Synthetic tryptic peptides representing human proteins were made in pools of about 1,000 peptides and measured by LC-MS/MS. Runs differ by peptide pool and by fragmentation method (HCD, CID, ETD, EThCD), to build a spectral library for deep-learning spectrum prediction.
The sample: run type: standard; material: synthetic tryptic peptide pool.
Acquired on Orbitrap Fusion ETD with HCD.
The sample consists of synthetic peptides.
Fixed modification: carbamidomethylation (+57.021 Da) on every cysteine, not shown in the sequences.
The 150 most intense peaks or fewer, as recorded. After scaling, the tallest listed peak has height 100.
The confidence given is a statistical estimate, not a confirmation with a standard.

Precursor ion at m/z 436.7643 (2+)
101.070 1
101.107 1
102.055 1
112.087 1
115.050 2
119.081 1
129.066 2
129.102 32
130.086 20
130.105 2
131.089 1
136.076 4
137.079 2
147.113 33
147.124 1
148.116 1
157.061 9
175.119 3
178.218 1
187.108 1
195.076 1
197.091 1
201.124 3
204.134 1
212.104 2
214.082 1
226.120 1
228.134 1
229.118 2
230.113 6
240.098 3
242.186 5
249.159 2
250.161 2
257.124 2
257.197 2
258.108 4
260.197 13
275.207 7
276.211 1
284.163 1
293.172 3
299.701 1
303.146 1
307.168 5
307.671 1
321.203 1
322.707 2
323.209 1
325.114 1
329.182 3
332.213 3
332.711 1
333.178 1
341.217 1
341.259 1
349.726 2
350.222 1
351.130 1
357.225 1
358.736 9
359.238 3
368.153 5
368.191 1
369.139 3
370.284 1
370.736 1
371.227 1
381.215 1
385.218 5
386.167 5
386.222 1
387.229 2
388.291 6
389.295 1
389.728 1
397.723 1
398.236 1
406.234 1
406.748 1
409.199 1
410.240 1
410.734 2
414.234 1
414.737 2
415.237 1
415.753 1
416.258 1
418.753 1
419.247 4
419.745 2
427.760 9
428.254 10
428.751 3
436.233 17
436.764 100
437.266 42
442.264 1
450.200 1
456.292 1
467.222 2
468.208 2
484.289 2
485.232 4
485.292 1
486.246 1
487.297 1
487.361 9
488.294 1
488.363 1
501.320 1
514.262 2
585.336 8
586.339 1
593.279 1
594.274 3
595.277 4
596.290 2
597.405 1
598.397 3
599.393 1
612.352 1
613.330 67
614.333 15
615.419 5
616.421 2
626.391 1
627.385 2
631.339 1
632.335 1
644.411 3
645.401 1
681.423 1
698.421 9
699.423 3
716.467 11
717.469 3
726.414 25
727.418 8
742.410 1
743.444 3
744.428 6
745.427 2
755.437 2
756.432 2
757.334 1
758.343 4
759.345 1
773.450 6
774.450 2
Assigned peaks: 101.070 [imm(Q)], 101.107 [imm(K)], 129.066 [a1], 129.102 [y1-H2O], 130.086 [y1-NH3], 130.105 [y1-H2O iso1], 131.089 [y1-NH3 iso1], 147.113 [y1], 148.116 [y1 iso1], 157.061 [b1], 228.134 [int(QV)], 230.113 [a2], 240.098 [b2-H2O], 242.186 [int(LK)], 257.197 [y2-H2O], 258.108 [b2], 275.207 [y2], 276.211 [y2 iso1], 299.701 [y5-NH3^2], 329.182 [int(TQV)], 341.217 [int(QVL)], 350.222 [y6-NH3^2], 358.736 [y6^2], 359.238 [y6^2 iso1], 368.153 [b3-H2O], 369.139 [b3-NH3], 370.284 [y3-H2O], 386.167 [b3], 388.291 [y3], 389.295 [y3 iso1], 427.760 [p-H2O^2], 428.254 [p-NH3^2], 428.751 [p-NH3^2 iso1], 436.764 [p^2], 437.266 [p^2 iso1], 442.264 [int(TQVL)], 467.222 [b4-H2O], 468.208 [b4-NH3], 485.232 [b4], 487.361 [y4], 488.363 [y4 iso1], 598.397 [y5-NH3], 615.419 [y5], 616.421 [y5 iso1], 698.421 [a6], 699.423 [a6 iso1], 716.467 [y6], 717.469 [y6 iso1], 726.414 [b6], 727.418 [b6 iso1]
Leading candidate: (+42.01)-NTQVLKK, probability 85% or something else, probability 15%
Mods: acetylation on the N-terminus
Molecular formula: C38H69N11O12
Theoretical neutral mass: 871.5127 Da
Share of listed intensity explained: 61%
Bonds covered: 6 of 6
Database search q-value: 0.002
Precursor neutral mass: 871.514 Da
Residues whose order the peaks leave open: none